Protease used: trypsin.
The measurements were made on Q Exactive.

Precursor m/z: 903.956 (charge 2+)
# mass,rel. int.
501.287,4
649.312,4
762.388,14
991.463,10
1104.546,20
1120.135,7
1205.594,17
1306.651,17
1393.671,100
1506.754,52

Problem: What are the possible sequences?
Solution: NSVISTTLNDLSNWSR
ID confidence: 99%

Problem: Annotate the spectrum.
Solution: 649.312 -> y5, 762.388 -> y6, 991.463 -> y8, 1104.546 -> y9, 1205.594 -> y10, 1306.651 -> y11, 1393.671 -> y12, 1506.754 -> y13

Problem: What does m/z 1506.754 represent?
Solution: That peak, m/z 1506.754, is y13: the last 13 residues (ISTTLNDLSNWSR), charge 1+.